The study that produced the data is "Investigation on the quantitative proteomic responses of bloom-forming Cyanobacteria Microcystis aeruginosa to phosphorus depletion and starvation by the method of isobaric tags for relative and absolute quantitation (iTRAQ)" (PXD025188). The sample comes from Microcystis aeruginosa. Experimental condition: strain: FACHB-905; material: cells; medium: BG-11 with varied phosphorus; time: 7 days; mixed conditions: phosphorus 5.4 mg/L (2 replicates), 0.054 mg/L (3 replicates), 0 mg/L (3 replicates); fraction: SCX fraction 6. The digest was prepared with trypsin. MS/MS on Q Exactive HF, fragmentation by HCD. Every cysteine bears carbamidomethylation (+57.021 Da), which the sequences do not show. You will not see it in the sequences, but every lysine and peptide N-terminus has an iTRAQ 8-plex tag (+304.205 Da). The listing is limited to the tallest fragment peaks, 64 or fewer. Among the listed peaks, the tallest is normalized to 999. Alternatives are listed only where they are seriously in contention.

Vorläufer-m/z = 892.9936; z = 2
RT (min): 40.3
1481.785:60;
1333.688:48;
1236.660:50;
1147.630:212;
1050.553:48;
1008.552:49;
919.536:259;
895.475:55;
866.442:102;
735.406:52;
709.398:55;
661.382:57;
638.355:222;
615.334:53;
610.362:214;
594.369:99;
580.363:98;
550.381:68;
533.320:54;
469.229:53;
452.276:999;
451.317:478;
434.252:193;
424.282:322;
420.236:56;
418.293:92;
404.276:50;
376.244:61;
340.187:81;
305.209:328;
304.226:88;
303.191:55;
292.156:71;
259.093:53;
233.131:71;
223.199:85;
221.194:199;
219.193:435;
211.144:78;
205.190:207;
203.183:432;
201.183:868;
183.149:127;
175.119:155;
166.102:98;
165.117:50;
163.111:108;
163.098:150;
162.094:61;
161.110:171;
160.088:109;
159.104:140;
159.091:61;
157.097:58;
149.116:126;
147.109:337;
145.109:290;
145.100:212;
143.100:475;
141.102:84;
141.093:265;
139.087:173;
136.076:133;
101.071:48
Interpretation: FWPMPLEEK
Chance of being right: 0.99
Formula: C71[13C]14H129N17[15N]2O20S
Monoisotopic mass: 1783.9792 Da
Precursor mass error: -3.7 ppm
Explained intensity: 33%
From protein: Probable cytosol aminopeptidase (pepA, B0JL23)
Fragment assignments:
1481.785:60 = ?;
1333.688:48 = y8;
1236.660:50 = ?;
1147.630:212 = y7;
1050.553:48 = y6;
1008.552:49 = ?;
919.536:259 = y5;
895.475:55 = ?;
866.442:102 = b4;
735.406:52 = b3;
709.398:55 = y3;
661.382:57 = ?;
638.355:222 = b2;
615.334:53 = ?;
610.362:214 = a2;
594.369:99 = ?;
580.363:98 = y2;
550.381:68 = ?;
533.320:54 = ?;
469.229:53 = internal PLEE;
452.276:999 = b1;
451.317:478 = y1;
434.252:193 = ?;
424.282:322 = a1;
420.236:56 = ?;
418.293:92 = ?;
404.276:50 = ?;
376.244:61 = ?;
340.187:81 = ?;
305.209:328 = cleaved tag;
304.226:88 = ?;
303.191:55 = ?;
292.156:71 = ?;
259.093:53 = ?;
233.131:71 = ?;
223.199:85 = ?;
221.194:199 = ?;
219.193:435 = ?;
211.144:78 = ?;
205.190:207 = ?;
203.183:432 = ?;
201.183:868 = ?;
183.149:127 = ?;
175.119:155 = ?;
166.102:98 = ?;
165.117:50 = ?;
163.111:108 = ?;
163.098:150 = ?;
162.094:61 = ?;
161.110:171 = ?;
160.088:109 = ?;
159.104:140 = ?;
159.091:61 = imm. W;
157.097:58 = ?;
149.116:126 = ?;
147.109:337 = ?;
145.109:290 = ?;
145.100:212 = ?;
143.100:475 = ?;
141.102:84 = ?;
141.093:265 = ?;
139.087:173 = ?;
136.076:133 = ?;
101.071:48 = ?